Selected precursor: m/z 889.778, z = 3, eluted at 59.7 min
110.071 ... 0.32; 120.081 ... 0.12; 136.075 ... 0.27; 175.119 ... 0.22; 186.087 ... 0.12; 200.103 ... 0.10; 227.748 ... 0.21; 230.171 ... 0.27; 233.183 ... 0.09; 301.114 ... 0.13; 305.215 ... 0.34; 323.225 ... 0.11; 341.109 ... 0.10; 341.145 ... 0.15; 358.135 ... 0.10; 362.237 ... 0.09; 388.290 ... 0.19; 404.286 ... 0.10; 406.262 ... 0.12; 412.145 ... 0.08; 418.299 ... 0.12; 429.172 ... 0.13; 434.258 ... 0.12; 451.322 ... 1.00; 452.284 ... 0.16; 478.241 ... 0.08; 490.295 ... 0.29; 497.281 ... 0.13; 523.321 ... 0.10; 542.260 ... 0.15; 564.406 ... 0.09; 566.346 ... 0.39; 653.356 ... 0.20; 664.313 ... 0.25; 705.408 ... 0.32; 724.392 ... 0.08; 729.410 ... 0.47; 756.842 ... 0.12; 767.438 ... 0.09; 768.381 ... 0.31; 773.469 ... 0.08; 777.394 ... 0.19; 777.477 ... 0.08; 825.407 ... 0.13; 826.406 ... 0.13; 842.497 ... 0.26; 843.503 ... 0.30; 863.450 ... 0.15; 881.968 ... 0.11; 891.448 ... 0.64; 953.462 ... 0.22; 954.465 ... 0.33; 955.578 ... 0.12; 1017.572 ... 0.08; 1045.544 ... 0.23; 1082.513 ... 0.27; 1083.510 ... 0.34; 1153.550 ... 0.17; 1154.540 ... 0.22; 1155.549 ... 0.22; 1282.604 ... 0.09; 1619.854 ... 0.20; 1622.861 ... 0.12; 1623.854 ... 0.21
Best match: (+304.21)-GQYDGQEAQNDAMILYDK(+304.21)
Confidence: almost certain
PTMs: a TMTpro tag on the N-terminus and a TMTpro tag on K18
Cleavages seen: 13 of 17
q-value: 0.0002
Stretches of unproven order: Q9-M13
Peak annotations: y1 +K(+304.21) at 451.32; y2 +D at 566.35; y3 +Y at 729.41; y4 +L at 842.50; y5 +I at 955.58; b1 +(+304.21)-G at 362.24; b2 +Q at 490.30; b3 +Y at 653.36; b4 +D at 768.38; b5 +G at 825.41; b6 +Q at 953.46; b7 +E at 1082.51; b8 +A at 1153.55; internal DGQ at 301.11; internal QND at 358.14; internal AQND at 429.17; imm(Y) at 136.08; cleaved tag at 305.22; b5 iso1 at 826.41; b7 iso1 at 1083.51

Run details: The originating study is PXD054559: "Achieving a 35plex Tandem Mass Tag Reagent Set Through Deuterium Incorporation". Organism: Homo sapiens. The sample: material: cells. Digestion: trypsin. How were the ions fragmented? By HCD.